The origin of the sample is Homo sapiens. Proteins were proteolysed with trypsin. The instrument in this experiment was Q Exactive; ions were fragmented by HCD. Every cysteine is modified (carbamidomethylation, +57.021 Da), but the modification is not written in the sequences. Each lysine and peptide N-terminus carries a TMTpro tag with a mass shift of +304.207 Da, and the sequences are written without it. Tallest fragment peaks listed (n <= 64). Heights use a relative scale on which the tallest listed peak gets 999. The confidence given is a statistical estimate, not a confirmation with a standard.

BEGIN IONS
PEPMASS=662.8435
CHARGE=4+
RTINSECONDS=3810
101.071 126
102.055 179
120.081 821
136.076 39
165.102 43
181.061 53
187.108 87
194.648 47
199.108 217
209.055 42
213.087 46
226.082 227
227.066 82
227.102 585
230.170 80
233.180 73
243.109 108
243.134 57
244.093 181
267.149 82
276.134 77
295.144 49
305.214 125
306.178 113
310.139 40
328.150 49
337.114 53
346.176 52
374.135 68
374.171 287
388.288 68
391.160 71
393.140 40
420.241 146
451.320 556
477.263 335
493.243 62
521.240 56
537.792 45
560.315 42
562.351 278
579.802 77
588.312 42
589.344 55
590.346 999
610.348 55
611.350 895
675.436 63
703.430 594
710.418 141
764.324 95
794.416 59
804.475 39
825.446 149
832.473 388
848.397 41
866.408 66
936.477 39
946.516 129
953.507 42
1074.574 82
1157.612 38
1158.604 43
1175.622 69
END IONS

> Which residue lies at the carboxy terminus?
K (lysine).

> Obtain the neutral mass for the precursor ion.
Take the m/z, subtract 1.00728, multiply what remains by 4, and you get 2647.345 Da.

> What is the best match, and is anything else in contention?
DGLLENQTPEFFQDVCK
ID confidence: near certain
Could also be: -

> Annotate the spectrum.
* 451.320 = y1 +K
* 611.350 = y2 +C
* 306.178 = y2 2+
* 710.418 = y3 +V
* 825.446 = y4 +D
* 953.507 = y5 +Q
* 420.241 = b1 +D
* 477.263 = b2 +G
* 590.346 = b3 +L
* 703.430 = b4 +L
* 832.473 = b5 +E
* 946.516 = b6 +N
* 1074.574 = b7 +Q
* 1175.622 = b8 +T
* 936.477 = y5-NH3
* 1157.612 = b8-H2O
* 1158.604 = b8-NH3
* 562.351 = a3
* 675.436 = a4
* 804.475 = a5
* 199.108 = internal-TP
* 226.082 = internal-EN-H2O
* 227.102 = internal-PE
* 243.109 = internal-NQ
* 243.134 = internal-LE
* 244.093 = internal-EN
* 267.149 = internal-FF-CO
* 276.134 = internal-FQ
* 295.144 = internal-FF
* 310.139 = internal-TPE-H2O
* 328.150 = internal-TPE
* 374.171 = internal-PEF
* 391.160 = internal-FQD
* 521.240 = internal-PEFF
* 764.324 = internal-PEFFQD
* 101.071 = imm(Q)
* 102.055 = imm(E)
* 120.081 = imm(F)
* 305.214 = tag ion

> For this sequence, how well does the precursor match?
The calculated m/z is 662.8435, so the error is 0.0 ppm.